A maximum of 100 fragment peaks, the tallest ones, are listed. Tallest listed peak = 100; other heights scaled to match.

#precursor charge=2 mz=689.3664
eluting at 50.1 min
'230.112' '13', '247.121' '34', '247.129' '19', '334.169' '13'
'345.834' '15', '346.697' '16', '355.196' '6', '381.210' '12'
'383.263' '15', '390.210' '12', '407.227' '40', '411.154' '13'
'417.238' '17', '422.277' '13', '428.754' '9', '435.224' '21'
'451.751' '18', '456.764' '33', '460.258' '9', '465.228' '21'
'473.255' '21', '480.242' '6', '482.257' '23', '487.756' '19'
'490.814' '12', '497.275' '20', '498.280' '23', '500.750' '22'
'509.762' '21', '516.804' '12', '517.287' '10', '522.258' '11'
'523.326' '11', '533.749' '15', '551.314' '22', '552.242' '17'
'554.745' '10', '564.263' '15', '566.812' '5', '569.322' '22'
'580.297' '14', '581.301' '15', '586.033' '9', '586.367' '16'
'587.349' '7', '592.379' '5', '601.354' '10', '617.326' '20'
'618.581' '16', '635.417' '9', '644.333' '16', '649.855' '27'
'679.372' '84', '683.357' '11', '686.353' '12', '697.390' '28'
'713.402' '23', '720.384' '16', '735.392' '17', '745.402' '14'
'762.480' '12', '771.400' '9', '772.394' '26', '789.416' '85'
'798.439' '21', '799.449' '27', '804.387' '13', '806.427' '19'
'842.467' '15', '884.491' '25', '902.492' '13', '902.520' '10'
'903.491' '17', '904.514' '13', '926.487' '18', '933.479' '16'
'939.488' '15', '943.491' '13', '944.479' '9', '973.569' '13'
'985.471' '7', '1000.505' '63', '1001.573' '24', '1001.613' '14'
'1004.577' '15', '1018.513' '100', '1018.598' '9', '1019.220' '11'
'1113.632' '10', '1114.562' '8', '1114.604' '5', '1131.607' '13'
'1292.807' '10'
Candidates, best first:
1) TQPGLSLTYGLVE	almost certain
Monoisotopic mass: 1376.7187 Da; Intensity explained: 27%; Cleavages seen: 7 of 12; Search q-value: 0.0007; Source protein: GntR-family transcriptional regulator (CCNA_00824, A0A0H3C5M5); Residues: 3-15; Neutral mass: 1376.718 Da; Specificity: one end was not made by the enzyme
Interpreted peaks: 230.112 b2; 247.129 y2; 355.196 internal PGLS; 417.238 y4; 435.224 internal LTYG; 480.242 b5-NH3; 497.275 b5; 580.297 y5; 679.372 b7-H2O; 697.390 b7; 798.439 b8; 943.491 b9-H2O; 944.479 b9-NH3; 1000.505 b10-H2O; 1018.513 b10; 1114.562 b11-NH3; 1131.607 b11

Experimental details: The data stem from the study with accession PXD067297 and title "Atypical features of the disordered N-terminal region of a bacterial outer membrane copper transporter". Sample source (organism): Caulobacter vibrioides NA1000. The sample: strain: NA1000; medium: PYE. Proteolytic enzyme: trypsin. The spectra were recorded on timsTOF Pro.